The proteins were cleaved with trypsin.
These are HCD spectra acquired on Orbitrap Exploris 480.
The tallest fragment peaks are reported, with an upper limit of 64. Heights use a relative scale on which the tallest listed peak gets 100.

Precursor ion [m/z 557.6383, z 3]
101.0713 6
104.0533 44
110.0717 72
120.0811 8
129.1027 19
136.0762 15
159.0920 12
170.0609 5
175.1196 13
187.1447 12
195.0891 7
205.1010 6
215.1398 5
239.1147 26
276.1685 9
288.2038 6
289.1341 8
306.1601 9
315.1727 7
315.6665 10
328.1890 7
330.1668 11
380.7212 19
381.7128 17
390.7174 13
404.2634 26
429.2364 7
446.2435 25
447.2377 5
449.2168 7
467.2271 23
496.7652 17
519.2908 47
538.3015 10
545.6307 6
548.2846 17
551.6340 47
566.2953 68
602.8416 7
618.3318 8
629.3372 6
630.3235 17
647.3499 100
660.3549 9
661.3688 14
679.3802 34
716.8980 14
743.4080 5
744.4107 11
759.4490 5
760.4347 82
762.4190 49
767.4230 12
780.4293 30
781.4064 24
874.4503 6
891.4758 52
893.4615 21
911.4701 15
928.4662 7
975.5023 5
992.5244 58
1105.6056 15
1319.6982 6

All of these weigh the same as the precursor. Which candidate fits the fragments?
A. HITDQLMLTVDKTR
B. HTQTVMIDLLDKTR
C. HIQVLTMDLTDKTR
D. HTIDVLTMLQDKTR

Answer D: HTIDVLTMLQDKTR. Matched b and y ions: 9 for A, 7 for B, 5 for C and 24 for D.

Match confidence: firm, 99%
Ion assignments:
647.35 y5
760.43 y6
110.07 Imm-H
566.30 b5
992.52 y8
891.48 y7
762.42 b7-H2O
519.29 y4
551.63 prec-H2O+++
104.05 Imm-M
679.38 b6
780.43 b7
239.11 b2
404.26 y3
446.24 y7++
467.23 b4
893.46 b8-H2O
380.72 y6++
496.77 y8++
381.71 b7-H2O++
630.32 y5-NH3
548.28 b5-H2O
1105.61 y9
911.47 b8
716.90 y12++
661.37 b6-H2O
175.12 y1
390.72 b7++
767.42 y13++
187.14 internal-TI-CO
330.17 internal-TID
315.67 y5-NH3++
538.30 a5
276.17 y2
660.35 y11++
315.17 y5-H2O++
328.19 internal-IDV
429.24 internal-TIDV
449.22 b4-H2O
602.84 y10++
1319.70 y11
101.07 Imm-Q
629.34 y5-H2O
874.45 y7-NH3
215.14 internal-TI
975.50 y8-NH3
447.24 b8-H2O++
743.41 y6-NH3